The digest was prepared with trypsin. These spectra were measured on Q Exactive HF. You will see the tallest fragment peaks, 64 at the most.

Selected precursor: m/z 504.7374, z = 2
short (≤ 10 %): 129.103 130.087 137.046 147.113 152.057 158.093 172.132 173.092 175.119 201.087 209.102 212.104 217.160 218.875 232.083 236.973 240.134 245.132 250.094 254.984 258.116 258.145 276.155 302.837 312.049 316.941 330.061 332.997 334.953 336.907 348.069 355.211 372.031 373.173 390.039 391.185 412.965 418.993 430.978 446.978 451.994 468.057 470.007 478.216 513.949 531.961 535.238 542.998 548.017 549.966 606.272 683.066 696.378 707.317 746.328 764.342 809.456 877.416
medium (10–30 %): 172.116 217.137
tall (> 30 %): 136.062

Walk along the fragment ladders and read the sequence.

With a charge of 2+, the precursor at m/z 504.7374 amounts to 1007.460 Da as a neutral molecule.

y series from the C-terminal end, starting value H2O + H+ (19.018):
y1 147.113: +128.095 = K
y2 276.155: +129.042 = E
y3 391.185: +115.030 = D
y4 478.216: +87.031 = S
y5 535.238: +57.022 = G
y6 606.272: +71.034 = A
y7 707.317: +101.045 = T
y8 764.342: +57.025 = G
y9 877.416: +113.074 = L/I
Mass difference, last y ion to MH+: 131.05 = M

With a calculated mass of 1007.459 Da, MIGTAGSDEK is the matched peptide. These steps cannot tell L from I.

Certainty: secure, 99%
Peak identities:
| m/z | ion |
|---|---|
| 129.103 | y1-18 |
| 130.087 | y1-17 |
| 147.113 | y1 |
| 217.137 | a2 |
| 245.132 | b2 |
| 258.145 | y2-18 |
| 276.155 | y2 |
| 373.173 | y3-18 |
| 391.185 | y3 |
| 478.216 | y4 |
| 535.238 | y5 |
| 606.272 | y6 |
| 707.317 | y7 |
| 746.328 | y8-18 |
| 764.342 | y8 |
| 877.416 | y9 |